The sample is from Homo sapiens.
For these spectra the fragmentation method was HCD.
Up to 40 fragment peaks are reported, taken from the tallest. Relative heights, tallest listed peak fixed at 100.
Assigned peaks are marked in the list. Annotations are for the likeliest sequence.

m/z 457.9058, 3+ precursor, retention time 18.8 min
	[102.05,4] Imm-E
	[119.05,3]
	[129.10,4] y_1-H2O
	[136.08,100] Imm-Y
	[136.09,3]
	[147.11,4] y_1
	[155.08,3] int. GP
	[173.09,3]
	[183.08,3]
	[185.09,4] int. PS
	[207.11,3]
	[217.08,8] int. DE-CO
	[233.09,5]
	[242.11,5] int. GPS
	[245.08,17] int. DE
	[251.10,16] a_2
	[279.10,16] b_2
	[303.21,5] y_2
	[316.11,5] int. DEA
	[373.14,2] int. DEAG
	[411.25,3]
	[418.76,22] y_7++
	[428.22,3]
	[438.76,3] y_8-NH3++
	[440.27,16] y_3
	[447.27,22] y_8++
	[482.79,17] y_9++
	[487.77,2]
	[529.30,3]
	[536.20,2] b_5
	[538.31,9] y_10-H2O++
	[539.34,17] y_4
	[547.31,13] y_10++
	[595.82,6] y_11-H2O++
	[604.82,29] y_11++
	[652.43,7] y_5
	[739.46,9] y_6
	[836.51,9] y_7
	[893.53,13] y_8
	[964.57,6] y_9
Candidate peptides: {"YDEAGPSIVHRK": "99%"}
Mods: none; Monoisotopic mass: 1370.6943 Da; Explained intensity: 93%; Backbone bonds with an ion: 11 of 11; Observed mass: 1370.696 Da